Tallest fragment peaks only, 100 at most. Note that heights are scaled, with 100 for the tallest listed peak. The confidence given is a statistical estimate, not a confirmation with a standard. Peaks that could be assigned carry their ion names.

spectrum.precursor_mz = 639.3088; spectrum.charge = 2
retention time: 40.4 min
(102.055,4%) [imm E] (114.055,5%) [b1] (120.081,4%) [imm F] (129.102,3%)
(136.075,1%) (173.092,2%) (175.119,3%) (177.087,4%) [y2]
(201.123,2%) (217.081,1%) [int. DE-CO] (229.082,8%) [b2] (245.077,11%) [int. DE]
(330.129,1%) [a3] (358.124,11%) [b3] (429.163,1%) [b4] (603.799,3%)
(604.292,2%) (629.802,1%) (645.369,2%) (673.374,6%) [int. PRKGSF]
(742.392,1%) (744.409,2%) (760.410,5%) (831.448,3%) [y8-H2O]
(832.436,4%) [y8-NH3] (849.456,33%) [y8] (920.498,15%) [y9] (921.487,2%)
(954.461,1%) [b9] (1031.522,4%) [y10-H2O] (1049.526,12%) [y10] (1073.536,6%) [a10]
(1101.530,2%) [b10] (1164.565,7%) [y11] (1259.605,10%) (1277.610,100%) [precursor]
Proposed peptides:
1. (ac)-ADEAPRKGSFSA (confidence 99%)
Chemical formula: C54H84N16O20
Monoisotopic mass: 1276.6048 Da
Matched intensity: 86%
Protein match: Cullin-4A (CUL4A, Q13619)
Location: 2-13
Protein's organism: Homo sapiens
Residues the ladder does not order: P5-S9, S11-A12

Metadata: The sample analysed here came from Homo sapiens. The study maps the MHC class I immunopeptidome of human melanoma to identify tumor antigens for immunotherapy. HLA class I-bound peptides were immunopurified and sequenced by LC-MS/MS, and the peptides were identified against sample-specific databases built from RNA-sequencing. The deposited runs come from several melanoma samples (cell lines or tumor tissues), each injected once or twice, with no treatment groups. Recorded for this sample: extract: MHC class I immunoprecipitated peptides. Proteolytic digestion was not part of the sample preparation. Acquisition instrument: orbitrap.